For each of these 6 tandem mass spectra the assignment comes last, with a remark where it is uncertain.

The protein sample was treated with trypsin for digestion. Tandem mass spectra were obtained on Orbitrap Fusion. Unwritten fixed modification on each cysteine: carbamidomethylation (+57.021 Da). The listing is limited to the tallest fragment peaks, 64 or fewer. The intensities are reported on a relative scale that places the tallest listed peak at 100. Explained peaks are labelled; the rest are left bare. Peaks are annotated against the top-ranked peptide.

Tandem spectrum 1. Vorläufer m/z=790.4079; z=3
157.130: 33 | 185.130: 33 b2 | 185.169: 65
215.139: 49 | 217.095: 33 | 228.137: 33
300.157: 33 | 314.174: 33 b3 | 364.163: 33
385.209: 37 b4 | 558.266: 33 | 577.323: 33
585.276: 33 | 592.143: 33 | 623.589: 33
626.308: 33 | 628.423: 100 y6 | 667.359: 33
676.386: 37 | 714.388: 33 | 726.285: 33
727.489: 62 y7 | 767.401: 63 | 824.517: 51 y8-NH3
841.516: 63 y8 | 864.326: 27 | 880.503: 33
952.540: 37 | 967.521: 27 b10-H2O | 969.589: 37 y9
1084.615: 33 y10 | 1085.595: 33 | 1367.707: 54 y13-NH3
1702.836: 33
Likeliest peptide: ALEALTN(+0.98)LTGDNADQNVGIAVLR
Reliability: 0.50
Close rivals: ALEALTNLTGDN(+0.98)ADQNVGIAVLR (prob. 0.40)

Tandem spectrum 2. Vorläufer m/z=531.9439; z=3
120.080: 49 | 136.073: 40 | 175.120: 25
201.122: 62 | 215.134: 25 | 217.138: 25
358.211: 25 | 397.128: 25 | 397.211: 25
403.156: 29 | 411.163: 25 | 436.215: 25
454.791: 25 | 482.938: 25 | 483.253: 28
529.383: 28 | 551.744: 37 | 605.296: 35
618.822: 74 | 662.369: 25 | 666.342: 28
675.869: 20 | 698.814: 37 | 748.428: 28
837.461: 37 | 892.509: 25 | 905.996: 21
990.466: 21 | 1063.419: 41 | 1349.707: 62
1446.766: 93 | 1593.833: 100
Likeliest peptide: not identified

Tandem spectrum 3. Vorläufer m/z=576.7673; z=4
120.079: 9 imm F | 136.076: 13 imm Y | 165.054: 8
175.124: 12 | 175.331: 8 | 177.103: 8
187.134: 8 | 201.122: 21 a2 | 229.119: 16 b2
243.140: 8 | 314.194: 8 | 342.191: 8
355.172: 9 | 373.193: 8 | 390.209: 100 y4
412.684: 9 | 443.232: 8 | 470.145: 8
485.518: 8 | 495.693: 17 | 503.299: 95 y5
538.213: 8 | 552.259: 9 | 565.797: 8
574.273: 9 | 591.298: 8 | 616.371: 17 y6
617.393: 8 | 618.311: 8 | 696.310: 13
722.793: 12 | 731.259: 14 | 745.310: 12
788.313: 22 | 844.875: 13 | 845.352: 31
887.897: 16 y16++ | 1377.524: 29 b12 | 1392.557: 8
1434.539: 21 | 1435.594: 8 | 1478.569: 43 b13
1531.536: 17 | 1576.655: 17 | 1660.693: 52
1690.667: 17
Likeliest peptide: DLLSTYDFPGDDTPIIIGSAR with a calcium ion in place of two protons (+37.947 Da); the site is not settled
Reliability: 0.40

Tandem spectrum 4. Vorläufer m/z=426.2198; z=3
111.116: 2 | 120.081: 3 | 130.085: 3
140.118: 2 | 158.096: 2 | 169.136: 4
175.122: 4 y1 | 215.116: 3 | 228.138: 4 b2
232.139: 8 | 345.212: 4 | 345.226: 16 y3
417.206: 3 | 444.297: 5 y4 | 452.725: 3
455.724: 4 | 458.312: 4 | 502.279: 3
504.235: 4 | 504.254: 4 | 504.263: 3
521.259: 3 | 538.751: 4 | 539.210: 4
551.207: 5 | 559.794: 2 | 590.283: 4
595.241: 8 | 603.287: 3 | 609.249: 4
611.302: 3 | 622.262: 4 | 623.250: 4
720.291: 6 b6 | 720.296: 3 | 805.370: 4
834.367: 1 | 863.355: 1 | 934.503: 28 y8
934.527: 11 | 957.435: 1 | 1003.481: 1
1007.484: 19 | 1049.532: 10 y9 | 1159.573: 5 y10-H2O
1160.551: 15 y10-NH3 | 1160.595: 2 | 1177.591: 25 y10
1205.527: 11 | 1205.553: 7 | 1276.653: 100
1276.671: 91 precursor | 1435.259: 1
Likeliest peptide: VQDPLEIVGLR with a calcium ion in place of two protons (+37.947 Da); the site is not settled
Reliability: 0.90

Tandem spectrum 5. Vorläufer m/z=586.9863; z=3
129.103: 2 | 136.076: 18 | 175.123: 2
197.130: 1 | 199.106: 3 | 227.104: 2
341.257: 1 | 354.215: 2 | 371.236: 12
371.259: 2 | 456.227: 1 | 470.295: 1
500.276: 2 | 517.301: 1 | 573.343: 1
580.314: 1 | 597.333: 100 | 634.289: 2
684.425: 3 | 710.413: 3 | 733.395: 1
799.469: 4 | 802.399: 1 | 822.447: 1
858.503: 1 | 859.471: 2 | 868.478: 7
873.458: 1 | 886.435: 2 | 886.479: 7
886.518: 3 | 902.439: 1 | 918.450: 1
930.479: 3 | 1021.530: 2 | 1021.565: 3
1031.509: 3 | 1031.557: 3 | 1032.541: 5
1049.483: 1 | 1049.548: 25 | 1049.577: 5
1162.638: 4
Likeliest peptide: unassigned

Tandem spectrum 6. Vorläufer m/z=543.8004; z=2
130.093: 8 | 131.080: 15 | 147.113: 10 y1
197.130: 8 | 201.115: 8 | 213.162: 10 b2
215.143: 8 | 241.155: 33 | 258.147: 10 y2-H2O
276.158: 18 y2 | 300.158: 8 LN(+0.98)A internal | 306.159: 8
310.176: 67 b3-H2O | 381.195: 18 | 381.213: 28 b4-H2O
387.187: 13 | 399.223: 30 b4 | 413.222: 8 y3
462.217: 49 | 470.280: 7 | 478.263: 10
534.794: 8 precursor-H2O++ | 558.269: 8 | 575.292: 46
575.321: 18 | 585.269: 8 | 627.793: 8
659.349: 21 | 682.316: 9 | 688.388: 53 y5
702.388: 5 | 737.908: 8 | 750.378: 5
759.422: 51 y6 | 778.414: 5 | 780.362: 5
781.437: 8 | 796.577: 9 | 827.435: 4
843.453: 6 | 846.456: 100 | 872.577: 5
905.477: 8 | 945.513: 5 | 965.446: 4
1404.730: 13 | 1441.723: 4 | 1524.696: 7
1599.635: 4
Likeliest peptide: VLN(+0.98)AKFHEK
Reliability: 0.60
Close rivals: VLNAKFHEK as its M+1 isotope (prob. 0.20)
The 1 Da shift has two readings: isotope or deamidation.